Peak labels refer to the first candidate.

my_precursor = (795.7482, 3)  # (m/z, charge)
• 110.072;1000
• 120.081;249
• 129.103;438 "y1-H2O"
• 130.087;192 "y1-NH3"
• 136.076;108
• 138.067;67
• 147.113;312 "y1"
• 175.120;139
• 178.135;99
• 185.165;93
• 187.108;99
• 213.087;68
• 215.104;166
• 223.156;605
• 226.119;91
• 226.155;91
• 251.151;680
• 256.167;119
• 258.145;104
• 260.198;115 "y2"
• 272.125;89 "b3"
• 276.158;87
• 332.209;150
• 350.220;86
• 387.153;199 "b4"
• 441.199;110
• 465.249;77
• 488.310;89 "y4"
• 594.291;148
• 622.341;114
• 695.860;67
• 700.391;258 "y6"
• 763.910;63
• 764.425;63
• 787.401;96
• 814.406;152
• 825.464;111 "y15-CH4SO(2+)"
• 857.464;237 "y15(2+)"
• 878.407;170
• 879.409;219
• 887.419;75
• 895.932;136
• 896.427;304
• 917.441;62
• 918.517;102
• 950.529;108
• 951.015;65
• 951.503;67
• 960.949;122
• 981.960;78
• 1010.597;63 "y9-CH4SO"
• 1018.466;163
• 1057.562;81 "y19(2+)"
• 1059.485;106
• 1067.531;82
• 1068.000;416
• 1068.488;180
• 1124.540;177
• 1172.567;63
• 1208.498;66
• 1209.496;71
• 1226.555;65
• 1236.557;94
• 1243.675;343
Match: GDVDVSVPKVEGEM(ox)KVPDVEIK [probable]
Mass error: +3.5 ppm
Backbone bonds with an ion: 7 of 21
Protein: Neuroblast differentiation-associated protein AHNAK (AHNAK, Q09666)
Residues: 1211-1232
Residues whose order the peaks leave open: G1-V3, V5-V7, P8-V16, P17-D18, V19-E20

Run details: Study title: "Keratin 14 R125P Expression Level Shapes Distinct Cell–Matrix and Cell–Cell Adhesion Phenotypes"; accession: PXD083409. This sample is of Homo sapiens origin. Conditions of this sample: material: integrin adhesion complexes from keratinocytes; time: 72 h culture; extract: DTBP-crosslinked integrin adhesion complex isolation, in-gel trypsin digestion. Peptides were produced with trypsin as the protease. The peptides were measured on Q Exactive HF.